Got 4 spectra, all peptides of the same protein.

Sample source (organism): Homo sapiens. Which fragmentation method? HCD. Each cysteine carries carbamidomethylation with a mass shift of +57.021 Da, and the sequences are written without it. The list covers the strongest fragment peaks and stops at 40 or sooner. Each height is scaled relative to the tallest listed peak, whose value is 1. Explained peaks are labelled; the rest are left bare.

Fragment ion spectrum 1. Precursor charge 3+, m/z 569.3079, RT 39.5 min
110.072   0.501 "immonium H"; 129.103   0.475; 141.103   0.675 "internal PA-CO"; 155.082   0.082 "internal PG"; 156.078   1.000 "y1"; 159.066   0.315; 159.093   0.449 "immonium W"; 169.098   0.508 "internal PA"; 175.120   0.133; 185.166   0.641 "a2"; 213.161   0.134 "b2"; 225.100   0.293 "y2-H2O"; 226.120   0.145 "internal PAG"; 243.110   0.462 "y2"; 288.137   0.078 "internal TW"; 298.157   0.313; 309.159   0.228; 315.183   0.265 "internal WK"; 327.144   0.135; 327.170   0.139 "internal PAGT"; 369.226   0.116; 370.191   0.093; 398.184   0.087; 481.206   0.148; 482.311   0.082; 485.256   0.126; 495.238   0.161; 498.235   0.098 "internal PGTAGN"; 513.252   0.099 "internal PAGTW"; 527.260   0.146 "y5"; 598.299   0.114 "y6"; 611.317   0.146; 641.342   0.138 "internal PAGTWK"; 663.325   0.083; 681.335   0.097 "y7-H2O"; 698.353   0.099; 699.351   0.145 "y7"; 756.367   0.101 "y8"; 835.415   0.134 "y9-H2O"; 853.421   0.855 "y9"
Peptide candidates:
1) LVPAGTWKPGTAGNISH, confident

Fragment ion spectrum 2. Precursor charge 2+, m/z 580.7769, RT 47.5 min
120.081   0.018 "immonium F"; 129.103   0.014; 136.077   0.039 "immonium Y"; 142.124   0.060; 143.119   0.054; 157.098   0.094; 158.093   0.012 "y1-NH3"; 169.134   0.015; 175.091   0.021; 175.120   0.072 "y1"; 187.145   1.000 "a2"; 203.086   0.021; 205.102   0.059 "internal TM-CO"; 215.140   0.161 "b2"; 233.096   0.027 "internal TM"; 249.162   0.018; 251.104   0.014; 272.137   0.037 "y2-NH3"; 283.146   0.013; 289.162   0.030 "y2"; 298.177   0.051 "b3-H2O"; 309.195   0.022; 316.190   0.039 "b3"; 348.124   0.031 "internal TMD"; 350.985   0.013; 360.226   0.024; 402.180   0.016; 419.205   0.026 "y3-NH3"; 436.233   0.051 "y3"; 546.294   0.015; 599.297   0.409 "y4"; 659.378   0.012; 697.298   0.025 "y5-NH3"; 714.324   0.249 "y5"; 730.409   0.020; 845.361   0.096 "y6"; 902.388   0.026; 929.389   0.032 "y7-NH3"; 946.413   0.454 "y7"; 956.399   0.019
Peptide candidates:
1) TITMDYFNR, confident
Probable second peptide in the scan: MALDALADGGVK (2+, m/z 580.80): 203.086 [b2], 360.226 [y4], 546.294 [y6], 659.378 [y7], 730.409 [y8]

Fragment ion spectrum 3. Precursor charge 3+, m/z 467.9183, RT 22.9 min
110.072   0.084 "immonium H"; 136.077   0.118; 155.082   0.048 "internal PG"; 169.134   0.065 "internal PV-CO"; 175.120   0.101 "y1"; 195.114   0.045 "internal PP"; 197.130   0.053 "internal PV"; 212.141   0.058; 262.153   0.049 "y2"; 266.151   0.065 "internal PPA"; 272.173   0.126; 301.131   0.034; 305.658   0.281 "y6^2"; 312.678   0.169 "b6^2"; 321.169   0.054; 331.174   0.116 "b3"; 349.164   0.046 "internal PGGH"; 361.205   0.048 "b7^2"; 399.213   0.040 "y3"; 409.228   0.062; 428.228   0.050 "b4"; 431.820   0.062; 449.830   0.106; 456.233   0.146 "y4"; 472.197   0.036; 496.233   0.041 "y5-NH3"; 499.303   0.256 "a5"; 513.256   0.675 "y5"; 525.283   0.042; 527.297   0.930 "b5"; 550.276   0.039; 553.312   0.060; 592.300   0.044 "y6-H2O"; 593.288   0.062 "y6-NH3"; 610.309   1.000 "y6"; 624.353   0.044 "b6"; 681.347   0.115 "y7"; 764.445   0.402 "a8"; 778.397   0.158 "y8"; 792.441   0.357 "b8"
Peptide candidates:
1) SSRPVPPAPGGHSR, confident

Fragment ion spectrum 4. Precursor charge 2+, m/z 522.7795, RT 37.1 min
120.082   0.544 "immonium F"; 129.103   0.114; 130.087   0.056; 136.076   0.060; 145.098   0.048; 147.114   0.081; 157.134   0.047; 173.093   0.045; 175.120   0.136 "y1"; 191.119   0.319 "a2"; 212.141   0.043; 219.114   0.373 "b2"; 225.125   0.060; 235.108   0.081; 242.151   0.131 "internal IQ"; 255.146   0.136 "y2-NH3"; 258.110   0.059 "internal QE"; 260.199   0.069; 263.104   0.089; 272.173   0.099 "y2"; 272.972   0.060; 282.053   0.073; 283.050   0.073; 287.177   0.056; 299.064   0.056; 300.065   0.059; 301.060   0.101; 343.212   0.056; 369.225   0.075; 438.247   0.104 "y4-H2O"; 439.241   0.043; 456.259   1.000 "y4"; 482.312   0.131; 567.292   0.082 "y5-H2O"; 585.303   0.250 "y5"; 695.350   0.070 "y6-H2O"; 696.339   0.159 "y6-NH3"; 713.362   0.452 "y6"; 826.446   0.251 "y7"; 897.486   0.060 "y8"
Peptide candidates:
1) FAIQEPSPR, confident

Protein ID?
Transmembrane protein 108 (TMEM108, Q6UXF1).

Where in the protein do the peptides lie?
FAIQEPSPR (27-35), SSRPVPPAPGGHSR (179-192), LVPAGTWKPGTAGNISH (433-449), TITMDYFNR (511-519).

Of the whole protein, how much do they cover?
49 of its 575 residues (9%).